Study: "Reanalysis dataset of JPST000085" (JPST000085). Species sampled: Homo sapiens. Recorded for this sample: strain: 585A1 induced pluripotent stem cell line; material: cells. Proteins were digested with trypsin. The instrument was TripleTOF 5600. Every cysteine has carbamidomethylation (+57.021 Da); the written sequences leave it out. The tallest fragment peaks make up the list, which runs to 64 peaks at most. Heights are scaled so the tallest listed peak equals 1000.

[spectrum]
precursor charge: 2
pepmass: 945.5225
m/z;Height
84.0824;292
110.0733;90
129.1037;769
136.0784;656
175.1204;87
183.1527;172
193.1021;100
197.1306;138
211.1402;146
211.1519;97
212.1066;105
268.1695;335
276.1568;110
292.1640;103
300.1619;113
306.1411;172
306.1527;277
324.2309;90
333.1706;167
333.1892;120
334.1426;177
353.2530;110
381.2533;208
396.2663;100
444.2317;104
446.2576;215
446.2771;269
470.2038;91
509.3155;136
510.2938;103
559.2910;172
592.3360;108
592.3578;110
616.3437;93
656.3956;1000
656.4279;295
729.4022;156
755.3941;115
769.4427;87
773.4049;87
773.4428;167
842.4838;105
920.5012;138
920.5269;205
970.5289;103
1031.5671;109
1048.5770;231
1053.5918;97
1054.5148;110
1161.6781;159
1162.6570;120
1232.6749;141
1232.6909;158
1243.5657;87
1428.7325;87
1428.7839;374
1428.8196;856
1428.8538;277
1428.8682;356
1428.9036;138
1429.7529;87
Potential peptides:
* (+42.01)-AGYKPVAIQTYPILGEK: 0.99
Modifications: acetylation on the N-terminus; Molecular formula: C89H140N20O25; Matched intensity: 55%; Bonds covered: 11 of 16; Protein: U3 small nucleolar RNA-associated protein 15 homolog (UTP15, Q8TED0); Precursor neutral mass: 1889.030 Da; Residues the ladder does not order: A1-Y3, T10-Y11, P12-I13, E16-K17
Ion assignments: y(6) = 656.40, y(13) = 1428.82, y(1)-18 = 129.10, imm Y = 136.08, internal PVA = 268.17, imm K-17 = 84.08, y(9) = 1048.58, y(4) = 446.26, internal PVAI = 381.25, b(3) = 334.14, b(5) = 559.29, a(3) = 306.14, y(3) = 333.17, y(10) = 1161.68, y(11) = 1232.69, b(7) = 729.40, y(8) = 920.50, y(2) = 276.16, b(8) = 842.48, b(4)-18 = 444.23, b(9) = 970.53, internal PILGE = 510.29, b(10)-18 = 1053.59, internal PIL = 324.23